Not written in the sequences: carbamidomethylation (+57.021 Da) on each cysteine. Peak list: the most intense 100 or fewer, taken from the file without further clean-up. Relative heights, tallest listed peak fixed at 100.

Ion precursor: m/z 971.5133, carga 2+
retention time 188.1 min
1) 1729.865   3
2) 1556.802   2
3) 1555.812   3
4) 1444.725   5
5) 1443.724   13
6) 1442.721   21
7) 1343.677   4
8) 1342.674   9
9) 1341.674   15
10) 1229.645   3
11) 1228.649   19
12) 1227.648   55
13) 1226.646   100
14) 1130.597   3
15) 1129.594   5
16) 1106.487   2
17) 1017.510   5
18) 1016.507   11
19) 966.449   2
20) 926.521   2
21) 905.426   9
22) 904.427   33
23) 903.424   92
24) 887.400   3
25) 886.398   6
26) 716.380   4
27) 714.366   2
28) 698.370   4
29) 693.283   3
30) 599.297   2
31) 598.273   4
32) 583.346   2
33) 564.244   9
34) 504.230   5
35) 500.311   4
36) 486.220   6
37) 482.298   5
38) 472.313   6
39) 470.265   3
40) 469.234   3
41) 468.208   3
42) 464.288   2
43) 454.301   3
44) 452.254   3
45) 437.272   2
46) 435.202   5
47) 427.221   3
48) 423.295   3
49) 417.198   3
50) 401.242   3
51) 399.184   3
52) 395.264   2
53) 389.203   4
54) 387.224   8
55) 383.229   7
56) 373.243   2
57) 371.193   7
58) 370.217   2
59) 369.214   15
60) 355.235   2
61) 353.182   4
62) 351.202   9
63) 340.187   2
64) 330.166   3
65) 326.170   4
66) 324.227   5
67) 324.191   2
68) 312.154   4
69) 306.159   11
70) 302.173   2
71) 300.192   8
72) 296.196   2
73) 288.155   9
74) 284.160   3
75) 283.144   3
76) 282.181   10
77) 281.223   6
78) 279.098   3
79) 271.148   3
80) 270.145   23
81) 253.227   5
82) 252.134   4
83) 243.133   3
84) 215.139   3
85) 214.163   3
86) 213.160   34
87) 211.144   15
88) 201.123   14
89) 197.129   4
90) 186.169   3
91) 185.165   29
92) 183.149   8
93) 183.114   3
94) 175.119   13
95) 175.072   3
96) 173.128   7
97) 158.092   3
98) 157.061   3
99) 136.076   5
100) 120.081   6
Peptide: VLSSLTDPLIPLEEEMR
How sure: 0.99
Alternatives: none
Elemental formula: C85H144N20O29S
Calculated mass: 1941.0129 Da
Precursor error: -0.4 ppm
Intensity explained: 87%
Protein: Aspartokinase (L490_1512, A0ABR4R9W2)
Residues whose order the peaks leave open: V1-L2, P11-L12
Fragment assignments: y10 = 1226.646; y7 = 903.424; y10 isotope = 1227.648; b2 = 213.160; y7 isotope = 904.427; a2 = 185.165; LSS-H2O internal = 270.145; y12 = 1442.721; y10 2nd isotope = 1228.649; y11 = 1341.674; b4-H2O = 369.214; PL internal = 211.144; LS internal = 201.123; y12 isotope = 1443.724; y1 = 175.119; y8 = 1016.507; y2 = 306.159; b3-H2O = 282.181; y11 isotope = 1342.674; y4 = 564.244; LSS internal = 288.155; y7 2nd isotope = 905.426; PL-CO internal = 183.149; b3 = 300.192; b4 = 387.224; LS-CO internal = 173.128; y7-NH3 = 886.398; a5 = 472.313; PLI internal = 324.227; y12 2nd isotope = 1444.725; y3 = 435.202; y9 = 1129.594; b5-H2O = 482.298; y8 isotope = 1017.510; DPL internal = 326.170; b7 = 716.380; LT-H2O internal = 197.129; b7-H2O = 698.370; SSLT internal = 389.203; PLEEE internal = 598.273; LTD-H2O internal = 312.154; y11 2nd isotope = 1343.677; b5 = 500.311; SLT-H2O internal = 284.160; y13 = 1555.812; y15 = 1729.865; LT internal = 215.139; SS internal = 175.072; LTDP internal = 427.221; LTD internal = 330.166; LSSL internal = 401.242; a2 isotope = 186.169; SLTD internal = 417.198; y7-NH3 isotope = 887.400; b2 isotope = 214.163; y1-NH3 = 158.092; SS-H2O internal = 157.061; y9 isotope = 1130.597; y5 = 693.283; LE internal = 243.133; LS-H2O internal = 183.114; LSS-H2O internal isotope = 271.148; y10 3rd isotope = 1229.645; PLE internal = 340.187; b9 = 926.521; b4-H2O isotope = 370.217; b6-H2O = 583.346; SLT internal = 302.173; y13 isotope = 1556.802

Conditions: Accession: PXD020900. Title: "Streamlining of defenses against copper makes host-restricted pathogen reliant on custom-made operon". The sample derives from Bordetella bronchiseptica. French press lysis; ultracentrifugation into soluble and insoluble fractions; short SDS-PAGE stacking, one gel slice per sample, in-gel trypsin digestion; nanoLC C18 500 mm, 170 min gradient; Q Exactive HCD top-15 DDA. The sample: material: cells; medium: Stainer-Scholte medium. The proteins underwent trypsin digestion. Instrument of acquisition: Q Exactive.